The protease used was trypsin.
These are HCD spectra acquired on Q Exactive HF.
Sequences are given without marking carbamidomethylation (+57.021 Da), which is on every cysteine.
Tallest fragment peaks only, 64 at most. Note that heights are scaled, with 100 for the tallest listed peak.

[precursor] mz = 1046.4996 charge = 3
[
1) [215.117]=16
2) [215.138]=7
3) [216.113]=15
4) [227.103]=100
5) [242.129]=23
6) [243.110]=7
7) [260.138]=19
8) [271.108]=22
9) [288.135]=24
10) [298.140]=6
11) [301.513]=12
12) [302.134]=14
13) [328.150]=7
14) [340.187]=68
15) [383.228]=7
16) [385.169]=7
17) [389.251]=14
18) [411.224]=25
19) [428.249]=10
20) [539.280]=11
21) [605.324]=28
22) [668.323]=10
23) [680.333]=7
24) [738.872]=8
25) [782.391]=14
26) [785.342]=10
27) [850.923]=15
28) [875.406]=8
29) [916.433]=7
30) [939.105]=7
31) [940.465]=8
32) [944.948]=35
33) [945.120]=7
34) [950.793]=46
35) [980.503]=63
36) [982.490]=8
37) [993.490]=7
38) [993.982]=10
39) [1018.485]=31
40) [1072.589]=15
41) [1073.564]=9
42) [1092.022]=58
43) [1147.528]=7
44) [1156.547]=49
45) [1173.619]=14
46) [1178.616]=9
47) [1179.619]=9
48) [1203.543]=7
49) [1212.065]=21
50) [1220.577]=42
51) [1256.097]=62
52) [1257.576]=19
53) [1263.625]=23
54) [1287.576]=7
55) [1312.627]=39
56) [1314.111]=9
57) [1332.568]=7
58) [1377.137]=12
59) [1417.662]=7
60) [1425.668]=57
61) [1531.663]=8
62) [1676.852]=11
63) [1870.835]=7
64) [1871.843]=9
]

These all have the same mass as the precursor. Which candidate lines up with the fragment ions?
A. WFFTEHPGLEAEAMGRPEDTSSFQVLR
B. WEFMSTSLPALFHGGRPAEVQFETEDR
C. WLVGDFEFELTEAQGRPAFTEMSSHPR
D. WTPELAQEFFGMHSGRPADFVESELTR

D, namely WTPELAQEFFGMHSGRPADFVESELTR. The number of matched b and y ions is 1 for A, 3 for B, 0 for C and 18 for D.

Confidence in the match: 99%
Peak identities: 389.251 (y3); 605.324 (y5); 980.503 (y8); 1263.625 (y11); 738.872 (y13^2+); 782.391 (y14^2+); 850.923 (y15^2+); 916.433 (y16^2+); 944.948 (y17^2+); 1018.485 (y18^2+); 1092.022 (y19^2+); 1156.547 (y20^2+); 1220.577 (y21^2+); 1256.097 (y22^2+); 1312.627 (y23^2+); 1377.137 (y24^2+); 1425.668 (y25^2+); 950.793 (y25^3+); 288.135 (b2); 1871.843 (y17-NH3); 1147.528 (y20-H2O^2+); 1212.065 (y21-NH3^2+); 680.333 (b6-H2O); 260.138 (a2); 215.138 (int LT); 227.103 (int PE); 328.150 (int TPE); 340.187 (int PEL); 411.224 (int PELA); 539.280 (int PELAQ); 668.323 (int PELAQE)